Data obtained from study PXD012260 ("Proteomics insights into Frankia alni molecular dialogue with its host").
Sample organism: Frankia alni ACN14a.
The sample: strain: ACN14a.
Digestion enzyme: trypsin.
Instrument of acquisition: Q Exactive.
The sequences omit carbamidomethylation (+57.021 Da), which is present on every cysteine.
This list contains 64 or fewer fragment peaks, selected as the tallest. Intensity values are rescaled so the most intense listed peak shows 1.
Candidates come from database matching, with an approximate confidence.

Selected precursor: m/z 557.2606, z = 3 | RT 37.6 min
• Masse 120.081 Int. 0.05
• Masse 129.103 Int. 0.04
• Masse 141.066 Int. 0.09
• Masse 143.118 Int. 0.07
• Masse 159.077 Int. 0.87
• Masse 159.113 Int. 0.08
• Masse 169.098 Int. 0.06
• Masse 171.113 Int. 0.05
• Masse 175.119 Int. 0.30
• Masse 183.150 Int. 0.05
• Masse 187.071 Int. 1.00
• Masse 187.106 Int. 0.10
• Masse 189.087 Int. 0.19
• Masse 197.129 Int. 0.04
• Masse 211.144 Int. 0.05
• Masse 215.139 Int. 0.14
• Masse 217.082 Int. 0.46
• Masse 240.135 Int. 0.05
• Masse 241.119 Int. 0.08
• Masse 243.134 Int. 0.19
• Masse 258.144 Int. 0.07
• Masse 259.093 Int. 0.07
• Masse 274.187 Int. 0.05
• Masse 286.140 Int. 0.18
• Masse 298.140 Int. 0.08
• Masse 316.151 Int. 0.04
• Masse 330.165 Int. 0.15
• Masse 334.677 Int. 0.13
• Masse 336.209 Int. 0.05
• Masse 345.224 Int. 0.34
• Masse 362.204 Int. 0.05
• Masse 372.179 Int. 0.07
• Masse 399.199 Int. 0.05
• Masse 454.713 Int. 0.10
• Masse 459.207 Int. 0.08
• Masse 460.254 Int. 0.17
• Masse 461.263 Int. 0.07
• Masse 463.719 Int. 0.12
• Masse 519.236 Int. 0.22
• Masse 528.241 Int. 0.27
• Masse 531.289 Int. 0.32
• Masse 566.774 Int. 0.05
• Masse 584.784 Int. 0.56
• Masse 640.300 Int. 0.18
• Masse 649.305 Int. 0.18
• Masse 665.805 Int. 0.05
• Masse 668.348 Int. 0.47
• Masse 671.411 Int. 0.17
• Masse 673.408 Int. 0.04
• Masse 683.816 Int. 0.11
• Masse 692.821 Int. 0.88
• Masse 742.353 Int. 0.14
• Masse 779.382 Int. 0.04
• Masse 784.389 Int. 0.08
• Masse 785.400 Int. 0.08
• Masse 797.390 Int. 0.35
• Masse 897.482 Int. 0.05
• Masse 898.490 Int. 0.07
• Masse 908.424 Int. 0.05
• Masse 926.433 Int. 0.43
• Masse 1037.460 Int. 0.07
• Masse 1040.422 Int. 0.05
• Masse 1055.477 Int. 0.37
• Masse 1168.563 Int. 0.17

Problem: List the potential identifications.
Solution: DAVSELEEEHADAVR
Estimated probability: 0.99

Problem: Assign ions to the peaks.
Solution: 175.119 y1, 274.187 y2, 345.224 y3, 460.254 y4, 531.289 y5, 668.348 y6, 334.677 y6²⁺, 797.390 y7, 399.199 y7²⁺, 926.433 y8, 463.719 y8²⁺, 1055.477 y9, 528.241 y9²⁺, 1168.563 y10, 584.784 y10²⁺, 649.305 y11²⁺, 692.821 y12²⁺, 742.353 y13²⁺, 187.071 b2, 286.140 b3, 779.382 y7-H2O, 908.424 y8-H2O, 454.713 y8-H2O²⁺, 1037.460 y9-H2O, 519.236 y9-H2O²⁺, 640.300 y11-H2O²⁺, 683.816 y12-H2O²⁺, 159.077 a2, 258.144 a3, 143.118 AV-CO internal, 159.113 VS-CO internal, 169.098 VS-H2O internal, 171.113 AV internal, 187.106 VS internal, 189.087 SE-CO internal, 215.139 EL-CO internal, 217.082 SE internal, 243.134 EL internal, 259.093 EE internal, 298.140 VSE-H2O internal, 316.151 VSE internal, 330.165 SEL internal, 372.179 ELE internal, 459.207 SELE internal

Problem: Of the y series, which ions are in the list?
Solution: y1, y2, y3, y4, y5, y6, y7, y8, y9, y10, y11, y12 and y13.

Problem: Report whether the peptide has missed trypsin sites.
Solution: None.